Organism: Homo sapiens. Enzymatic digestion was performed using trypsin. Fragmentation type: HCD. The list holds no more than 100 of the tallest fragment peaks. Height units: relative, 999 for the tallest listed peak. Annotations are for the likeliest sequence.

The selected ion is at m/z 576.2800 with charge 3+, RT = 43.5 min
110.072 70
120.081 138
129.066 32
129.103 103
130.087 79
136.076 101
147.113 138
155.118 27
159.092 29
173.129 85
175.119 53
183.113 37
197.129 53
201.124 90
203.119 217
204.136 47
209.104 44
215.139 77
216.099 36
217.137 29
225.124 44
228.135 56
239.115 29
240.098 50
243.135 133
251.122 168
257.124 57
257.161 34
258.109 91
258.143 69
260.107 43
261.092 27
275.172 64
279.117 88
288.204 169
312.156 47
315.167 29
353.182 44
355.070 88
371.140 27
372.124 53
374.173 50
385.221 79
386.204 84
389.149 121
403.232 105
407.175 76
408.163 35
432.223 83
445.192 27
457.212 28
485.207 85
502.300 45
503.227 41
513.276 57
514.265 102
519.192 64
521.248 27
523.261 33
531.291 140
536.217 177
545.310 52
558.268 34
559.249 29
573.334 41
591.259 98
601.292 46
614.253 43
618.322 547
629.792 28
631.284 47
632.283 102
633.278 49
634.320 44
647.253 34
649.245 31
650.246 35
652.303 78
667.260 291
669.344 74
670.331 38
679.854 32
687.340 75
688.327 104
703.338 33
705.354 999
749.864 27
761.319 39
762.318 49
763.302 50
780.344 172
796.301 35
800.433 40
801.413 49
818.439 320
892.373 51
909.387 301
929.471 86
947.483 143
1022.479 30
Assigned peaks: y1 +K (147.113), y2 +Q (275.172), y3 +Q (403.232), y4 +Q (531.291), y5 +S (618.322), y6 +S (705.354), y6(2+) (353.182), y7 +L (818.439), y8 +E (947.483), b2 +FM (279.117), b3 +Q (407.175), b4 +E (536.217), b5 +M (667.260), b6 +I (780.344), b7 +E (909.387), b8 +L (1022.479), y1-18 (129.103), y1-17 (130.087), y2-18 (257.161), y2-17 (258.143), y3-18 (385.221), y3-17 (386.204), y4-18 (513.276), y4-17 (514.265), y5-17 (601.292), y6-18 (687.340), y6-17 (688.327), y7-18 (800.433), y7-17 (801.413), y8-18 (929.471), b4-17 (519.192), b5-18 (649.245), a2 (251.122), internal LS-28 (173.129), internal LS-18 (183.113), internal LS (201.124), internal IE-28 (215.139), internal SQ (216.099), internal IE-18 (225.124), internal QE-18 (240.098), internal IE (243.135), internal QQ (257.124), internal QE (258.109), internal MQ (260.107), internal EM (261.092), internal MQE-18 (371.140), internal EMI (374.173), internal MQE (389.149), imm. F (120.081)
Possible identities:
1. FMQEMIELSSQQQK, confident, 99%
Modifications: none
Elemental formula: C73H119N19O25S2
Share of listed intensity explained: 69%
Protein: ER degradation-enhancing alpha-mannosidase-like protein 3 (EDEM3, Q9BZQ6)
Observed mass: 1725.818 Da
Order not shown by the fragments: F1-M2